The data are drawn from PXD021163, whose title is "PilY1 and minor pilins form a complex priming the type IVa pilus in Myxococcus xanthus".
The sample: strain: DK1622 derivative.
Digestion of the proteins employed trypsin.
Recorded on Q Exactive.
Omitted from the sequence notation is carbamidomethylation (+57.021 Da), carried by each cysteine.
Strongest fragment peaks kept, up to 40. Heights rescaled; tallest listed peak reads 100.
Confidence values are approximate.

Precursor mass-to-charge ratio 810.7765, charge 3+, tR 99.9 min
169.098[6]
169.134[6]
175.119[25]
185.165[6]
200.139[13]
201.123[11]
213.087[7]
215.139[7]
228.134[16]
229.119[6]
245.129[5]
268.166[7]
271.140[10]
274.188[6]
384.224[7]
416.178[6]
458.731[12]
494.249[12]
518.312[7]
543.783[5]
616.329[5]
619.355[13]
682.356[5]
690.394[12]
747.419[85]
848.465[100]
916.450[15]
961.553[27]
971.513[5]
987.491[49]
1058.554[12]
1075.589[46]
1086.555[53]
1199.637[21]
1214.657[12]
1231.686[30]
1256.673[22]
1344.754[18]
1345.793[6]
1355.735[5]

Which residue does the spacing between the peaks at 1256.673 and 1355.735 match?
They sit 99.062 apart, and that matches valine (V) (residue mass 99.068).

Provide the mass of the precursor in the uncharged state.
Take the m/z, subtract 1.00728, multiply what remains by 3, and you get 2429.308 Da.

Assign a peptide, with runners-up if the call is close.
KLSTADWNAVIGVNLTGATLMVR (very strong)

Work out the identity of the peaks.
{"175.119": "y1", "200.139": "NL-CO internal", "201.123": "LS internal", "215.139": "LT internal", "228.134": "NL internal", "271.140": "GVN internal", "274.188": "y2", "384.224": "IGVN internal", "458.731": "b8 2+", "494.249": "b9 2+", "518.312": "y4", "543.783": "b10 2+", "616.329": "b6", "619.355": "y5", "690.394": "y6", "747.419": "y7", "848.465": "y8", "916.450": "b8", "961.553": "y9", "987.491": "b9", "1058.554": "y10-NH3", "1075.589": "y10", "1086.555": "b10", "1199.637": "b11", "1214.657": "y12-NH3", "1231.686": "y12", "1256.673": "b12", "1344.754": "y13", "1355.735": "b13"}

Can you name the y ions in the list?
y1, y2, y4, y5, y6, y7, y8, y9, y10, y12 and y13.

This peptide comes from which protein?
Oxidoreductase, short chain dehydrogenase/reductase family (MXAN_0211, Q1DFT0), residues 103 to 125.

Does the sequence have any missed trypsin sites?
1 missed, following K1.